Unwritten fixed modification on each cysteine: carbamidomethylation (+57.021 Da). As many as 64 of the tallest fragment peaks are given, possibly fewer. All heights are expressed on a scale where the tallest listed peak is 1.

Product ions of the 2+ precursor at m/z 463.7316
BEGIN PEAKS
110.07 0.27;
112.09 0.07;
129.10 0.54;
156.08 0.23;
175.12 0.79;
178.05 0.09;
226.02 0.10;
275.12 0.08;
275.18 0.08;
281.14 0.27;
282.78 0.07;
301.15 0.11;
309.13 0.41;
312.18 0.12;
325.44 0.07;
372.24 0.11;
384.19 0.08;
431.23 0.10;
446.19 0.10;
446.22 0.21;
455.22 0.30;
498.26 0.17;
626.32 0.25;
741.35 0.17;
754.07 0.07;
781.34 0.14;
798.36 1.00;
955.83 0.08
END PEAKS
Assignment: KGDQWHR
How sure: 99%
Competing matches: n/a
Formula: C40H59N15O11 | Monoisotopic mass: 925.4518 Da | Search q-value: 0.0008 | Precursor neutral mass: 925.449 Da | Stretches of unproven order: none
Labelled peaks: 110.07 = Imm-H, 112.09 = Imm-R-NH3, 175.12 = y(1), 301.15 = b(3), 312.18 = y(2), 455.22 = p-NH3^2+, 498.26 = y(3), 626.32 = y(4), 741.35 = y(5), 781.34 = y(6)-NH3, 798.36 = y(6)

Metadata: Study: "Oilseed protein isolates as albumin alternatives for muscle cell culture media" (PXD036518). Sample conditions: organism: Brassica napus; material: rapeseed protein isolate; extract: alkaline extraction, acid precipitation, soluble at pH 7.2, ultrafiltration 3 kDa. The protein sample was treated with trypsin for digestion. Spectra were acquired by HCD fragmentation; the instrument was Orbitrap Exploris 480.